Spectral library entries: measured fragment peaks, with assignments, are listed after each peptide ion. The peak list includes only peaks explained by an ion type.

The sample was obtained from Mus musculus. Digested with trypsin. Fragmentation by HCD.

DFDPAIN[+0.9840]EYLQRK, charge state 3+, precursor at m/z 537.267
101.0713 50 imm. Q
102.0553 142 imm. E
120.0810 746 imm. F
129.1024 729 y(1)-H2O
130.0863 233 y(1)-NH3
136.0757 884 imm. Y
141.1022 174 internal PA-CO
147.1128 320 y(1)
157.1336 605 internal AI-CO
169.0972 349 internal PA
185.0922 87 internal DP-CO
185.1286 97 internal AI
213.0870 133 internal DP
235.1077 999 a(2)
245.0770 48 internal N[+0.9840]E
263.1026 168 b(2)
265.1180 73 internal EY-CO
284.1239 196 internal DPA
293.1130 97 internal EY
397.2076 47 internal DPAI
544.3564 46 y(4)
707.4243 88 y(5)
836.4617 142 y(6)
934.4642 45 y(7)-NH3
951.4889 330 y(7)
1064.5753 88 y(8)
Confidence in the match: 99%